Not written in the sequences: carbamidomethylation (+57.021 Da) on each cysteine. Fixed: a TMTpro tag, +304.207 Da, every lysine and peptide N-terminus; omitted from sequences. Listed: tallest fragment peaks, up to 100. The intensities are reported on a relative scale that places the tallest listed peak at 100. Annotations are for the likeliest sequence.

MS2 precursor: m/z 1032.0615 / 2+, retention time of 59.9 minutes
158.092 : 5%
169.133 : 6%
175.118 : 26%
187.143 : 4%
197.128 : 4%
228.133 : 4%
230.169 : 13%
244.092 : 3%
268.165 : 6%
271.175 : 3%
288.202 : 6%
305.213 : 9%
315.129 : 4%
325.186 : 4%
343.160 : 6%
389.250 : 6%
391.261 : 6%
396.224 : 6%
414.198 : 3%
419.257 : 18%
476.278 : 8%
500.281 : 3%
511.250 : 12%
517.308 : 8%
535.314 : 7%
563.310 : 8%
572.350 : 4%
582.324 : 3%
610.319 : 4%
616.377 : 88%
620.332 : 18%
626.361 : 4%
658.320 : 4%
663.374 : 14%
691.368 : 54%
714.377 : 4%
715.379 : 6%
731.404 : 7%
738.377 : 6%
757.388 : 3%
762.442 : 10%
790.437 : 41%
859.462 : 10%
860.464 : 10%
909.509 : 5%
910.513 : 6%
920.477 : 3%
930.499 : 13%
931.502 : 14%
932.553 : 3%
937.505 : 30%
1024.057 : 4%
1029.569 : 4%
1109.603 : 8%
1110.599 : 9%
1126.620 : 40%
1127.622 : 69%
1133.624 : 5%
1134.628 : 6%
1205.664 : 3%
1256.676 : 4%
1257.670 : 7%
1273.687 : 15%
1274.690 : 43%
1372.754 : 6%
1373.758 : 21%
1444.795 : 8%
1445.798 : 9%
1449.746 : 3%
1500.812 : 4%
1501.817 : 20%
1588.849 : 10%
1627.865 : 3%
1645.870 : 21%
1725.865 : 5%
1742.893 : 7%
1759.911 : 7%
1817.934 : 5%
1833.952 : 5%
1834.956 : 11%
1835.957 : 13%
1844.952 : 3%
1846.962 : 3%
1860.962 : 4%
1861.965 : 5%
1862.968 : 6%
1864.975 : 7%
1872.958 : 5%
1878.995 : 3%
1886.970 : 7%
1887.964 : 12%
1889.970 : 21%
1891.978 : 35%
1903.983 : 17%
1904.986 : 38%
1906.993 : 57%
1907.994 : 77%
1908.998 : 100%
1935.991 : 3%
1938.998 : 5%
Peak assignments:
175.118  y1 +R
288.202  y2 +L
389.250  y3 +T
517.308  y4 +Q
616.377  y5 +V
731.404  y6 +D
859.462  y8 +GA
930.499  y9 +A
1029.569  y10 +V
1126.620  y11 +P
1273.687  y12 +F
1372.754  y13 +V
1500.812  y15 +GA
419.257  b1 +N
476.278  b2 +G
563.310  b3 +S
620.332  b4 +G
691.368  b5 +A
790.437  b6 +V
937.505  b7 +F
1133.624  b9 +PV
158.092  y1-NH3
271.175  y2-NH3
500.281  y4-NH3
714.377  y6-NH3
1109.603  y11-NH3
920.477  b7-NH3
391.261  a1
535.314  a3
663.374  a5
762.442  a6
909.509  a7
228.133  internal GAV
244.092  internal GAD
268.165  internal PVA
315.129  internal AGAD
325.186  internal PVAG
343.160  internal DVQ
396.224  internal PVAGA
414.198  internal ADVQ
511.250  internal PVAGAD
305.213  tag ion
860.464  y8 13C
931.502  y9 13C
1110.599  y11-NH3 13C
1134.628  b9 13C
Peptide call: NGSGAVFPVAGADVQTLR - 99%
Mods: only the fixed ones
Formula: C84[13C]7H148N24[15N]2O28
Error: -2.3 ppm
Explained intensity: 43%
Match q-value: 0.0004
Taxon: Homo sapiens
Observed mass: 2062.108 Da
Order not shown by the fragments: G11-A12

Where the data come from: Organism(s): Homo sapiens. Sample conditions: strain: IMR-90; material: lung fibroblast culture supernatant (secretome); method: TMT multiplexed, Orbitrap Fusion Lumos; extract: tryptic peptides. Enzyme: trypsin.